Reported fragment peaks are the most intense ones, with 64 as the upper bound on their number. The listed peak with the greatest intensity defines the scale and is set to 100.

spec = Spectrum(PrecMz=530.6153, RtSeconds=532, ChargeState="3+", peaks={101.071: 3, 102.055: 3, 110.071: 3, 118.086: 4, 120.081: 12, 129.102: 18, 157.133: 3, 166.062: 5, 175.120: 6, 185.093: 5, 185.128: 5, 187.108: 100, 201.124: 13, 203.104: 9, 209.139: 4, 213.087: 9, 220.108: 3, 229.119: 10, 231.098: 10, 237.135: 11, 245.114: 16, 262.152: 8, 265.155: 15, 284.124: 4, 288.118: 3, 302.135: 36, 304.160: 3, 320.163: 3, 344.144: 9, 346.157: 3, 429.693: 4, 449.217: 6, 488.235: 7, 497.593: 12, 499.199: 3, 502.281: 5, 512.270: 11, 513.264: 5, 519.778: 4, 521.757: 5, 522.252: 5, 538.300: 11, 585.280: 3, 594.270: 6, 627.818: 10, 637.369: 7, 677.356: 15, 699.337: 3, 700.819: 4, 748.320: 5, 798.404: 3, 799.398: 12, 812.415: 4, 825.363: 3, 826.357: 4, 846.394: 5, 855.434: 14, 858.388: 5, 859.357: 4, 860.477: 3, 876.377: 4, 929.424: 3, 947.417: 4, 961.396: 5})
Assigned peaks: 677.356 = y12++, 497.593 = y13+++, 237.135 = b2, 538.300 = y4, 627.818 = y11++, 637.369 = y5, 175.120 = y1, 209.139 = a2, 519.778 = y9++, 825.363 = b8, 110.071 = imm H, 102.055 = imm E
Hits:
* VHVSETGDKVYTVR (90%)
Mods: none
Explained intensity: 17%
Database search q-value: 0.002
Measured neutral mass: 1588.824 Da
Termini: one end was not made by the enzyme

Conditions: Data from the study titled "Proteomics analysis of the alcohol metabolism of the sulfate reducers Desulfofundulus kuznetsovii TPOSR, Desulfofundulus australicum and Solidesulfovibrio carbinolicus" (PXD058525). Sample conditions: organism: Desulfofundulus kuznetsovii; strain: TPOSR; material: cells; genotype: wild type; treatment: electron donor: lactate (control); dose: 20 mM; time: mid-exponential phase; setting: 55 °C. Peptides were generated by digestion with trypsin. Instrument: Orbitrap Exploris 480 (fragmentation by HCD).